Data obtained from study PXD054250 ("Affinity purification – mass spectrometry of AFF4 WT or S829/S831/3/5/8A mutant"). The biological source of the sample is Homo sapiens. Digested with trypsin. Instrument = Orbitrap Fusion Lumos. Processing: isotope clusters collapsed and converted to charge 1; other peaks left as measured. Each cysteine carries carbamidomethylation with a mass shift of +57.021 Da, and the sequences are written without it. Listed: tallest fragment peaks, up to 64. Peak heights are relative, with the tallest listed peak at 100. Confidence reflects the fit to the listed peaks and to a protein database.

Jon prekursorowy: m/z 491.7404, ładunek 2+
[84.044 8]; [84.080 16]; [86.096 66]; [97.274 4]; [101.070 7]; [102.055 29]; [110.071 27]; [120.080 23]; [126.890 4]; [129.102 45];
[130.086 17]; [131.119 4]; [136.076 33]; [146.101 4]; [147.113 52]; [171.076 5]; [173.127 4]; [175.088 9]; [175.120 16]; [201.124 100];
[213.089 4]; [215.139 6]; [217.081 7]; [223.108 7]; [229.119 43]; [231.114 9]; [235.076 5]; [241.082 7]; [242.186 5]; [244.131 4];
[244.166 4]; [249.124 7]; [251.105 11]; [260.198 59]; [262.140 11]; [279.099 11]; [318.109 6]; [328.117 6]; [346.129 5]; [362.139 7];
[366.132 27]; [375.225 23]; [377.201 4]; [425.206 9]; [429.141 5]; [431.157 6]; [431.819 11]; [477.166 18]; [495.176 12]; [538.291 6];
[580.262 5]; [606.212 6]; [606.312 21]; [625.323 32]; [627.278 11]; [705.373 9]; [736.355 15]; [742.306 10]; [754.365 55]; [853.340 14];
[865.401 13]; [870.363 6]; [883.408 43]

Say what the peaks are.
147.11 y_1 | 260.20 y_2 | 375.23 y_3 | 538.29 y_4 | 625.32 y_5 | 754.37 y_6 | 883.41 y_7 | 229.12 b_2 | 129.10 y_1-H2O | 130.09 y_1-NH3 | 242.19 y_2-H2O | 736.36 y_6-H2O | 865.40 y_7-H2O | 201.12 a_2 | 217.08 internal ES | 223.11 internal SY-CO | 251.11 internal SY | 279.10 internal YD | 366.13 internal SYD | 495.18 internal ESYD | 84.04 imm(E-H2O) | 84.08 imm(K-NH3) | 86.10 imm(L/I) | 102.06 imm(E) | 136.08 imm(Y)

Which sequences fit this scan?
VEESYDLK, almost certain, 99%

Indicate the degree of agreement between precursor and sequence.
Theoretical m/z = 491.7400, thus error = +0.8 ppm.

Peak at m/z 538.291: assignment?
The ion observed at m/z 538.291 is y_4. It represents the last 4 residues (YDLK), charge 1+.

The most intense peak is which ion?
At m/z 201.124: a_2, corresponding to the first 2 residues (VE), charge 1+, minus CO.